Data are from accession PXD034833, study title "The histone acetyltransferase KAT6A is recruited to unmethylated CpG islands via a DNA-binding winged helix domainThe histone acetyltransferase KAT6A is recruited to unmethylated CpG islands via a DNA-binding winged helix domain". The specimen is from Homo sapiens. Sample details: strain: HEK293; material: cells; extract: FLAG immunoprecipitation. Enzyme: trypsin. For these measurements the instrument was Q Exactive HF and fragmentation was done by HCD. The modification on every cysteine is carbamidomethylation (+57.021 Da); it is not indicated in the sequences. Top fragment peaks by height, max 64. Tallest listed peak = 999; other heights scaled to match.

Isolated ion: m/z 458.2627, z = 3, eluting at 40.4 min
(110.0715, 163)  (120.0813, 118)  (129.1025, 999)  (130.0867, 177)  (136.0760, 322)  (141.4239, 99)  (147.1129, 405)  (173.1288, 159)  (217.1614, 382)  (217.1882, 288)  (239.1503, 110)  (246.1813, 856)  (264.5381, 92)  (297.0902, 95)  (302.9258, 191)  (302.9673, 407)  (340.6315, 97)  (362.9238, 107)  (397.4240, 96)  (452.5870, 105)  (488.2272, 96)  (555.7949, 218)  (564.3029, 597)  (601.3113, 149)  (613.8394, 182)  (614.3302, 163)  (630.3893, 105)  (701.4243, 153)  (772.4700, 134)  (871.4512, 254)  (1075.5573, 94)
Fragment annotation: y1 147.1129, y2 246.1813, y5 630.3893, y6 701.4243, y7 772.4700, b4 488.2272, b5 601.3113, b10++ 564.3029, b11++ 613.8394, y1-H2O 129.1025, y1-NH3 130.0867, y11-NH3++ 614.3302, b2-H2O 239.1503, b10-NH3++ 555.7949, p-NH3+++ 452.5870
Call: KQCALAALRDVK
Reliability: high
Next best: none in contention
Formula: C58H105N19O17S
Monoisotopic mass: 1371.7657 Da
Matched intensity: 60%
Bond coverage: 6 of 11
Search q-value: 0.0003
Neutral mass: 1371.766 Da
Residues the ladder does not order: K1-A4, L8-D10